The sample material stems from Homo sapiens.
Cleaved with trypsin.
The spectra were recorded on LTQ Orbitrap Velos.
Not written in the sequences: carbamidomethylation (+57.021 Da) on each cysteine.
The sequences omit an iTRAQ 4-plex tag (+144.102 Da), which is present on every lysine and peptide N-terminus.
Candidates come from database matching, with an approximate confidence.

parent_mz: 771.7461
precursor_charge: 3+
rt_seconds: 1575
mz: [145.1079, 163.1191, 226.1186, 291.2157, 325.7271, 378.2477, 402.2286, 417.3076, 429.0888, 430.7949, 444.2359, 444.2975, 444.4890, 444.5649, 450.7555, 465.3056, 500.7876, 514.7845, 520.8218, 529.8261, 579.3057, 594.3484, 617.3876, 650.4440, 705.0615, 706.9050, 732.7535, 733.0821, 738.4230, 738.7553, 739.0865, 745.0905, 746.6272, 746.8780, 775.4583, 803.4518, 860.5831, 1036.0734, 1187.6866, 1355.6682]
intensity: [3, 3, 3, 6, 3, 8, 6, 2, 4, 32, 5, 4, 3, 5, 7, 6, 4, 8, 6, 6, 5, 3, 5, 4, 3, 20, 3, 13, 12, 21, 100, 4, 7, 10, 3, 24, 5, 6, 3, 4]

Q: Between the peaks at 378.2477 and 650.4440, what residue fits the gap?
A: Observed 272.1963, residue mass 272.1970, matched to lysine (K) with an iTRAQ 4-plex tag.

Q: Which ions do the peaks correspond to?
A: 291.2157 y1 +K, 378.2477 y2 +S, 650.4440 y3 +K, 325.7271 y3^2+, 860.5831 y5 +PL, 430.7949 y5^2+, 417.3076 b1 +K, 617.3876 b3 +AE, 803.4518 b5 +GE, 402.2286 b5^2+, 450.7555 b6^2+ +P, 514.7845 b7^2+ +Q, 579.3057 b8^2+ +E, 465.3056 y6-H3PO4^2+, 529.8261 y7-H3PO4^2+, 1187.6866 y8-H3PO4, 594.3484 y8-H3PO4^2+, 706.9050 y10-H3PO4^2+, 1355.6682 b10-H3PO4, 775.4583 a5, 739.0865 precursor-H3PO4^3+, 226.1186 int PQ, 145.1079 intact tag

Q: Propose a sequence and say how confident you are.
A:
1. KAEGEPQEES(ph)PLKSK (prob. 0.99)

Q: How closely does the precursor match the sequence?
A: m/z (calc) = 771.7443; error = +2.3 ppm.

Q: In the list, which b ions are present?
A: b1, b3, b5, b6, b7 and b8.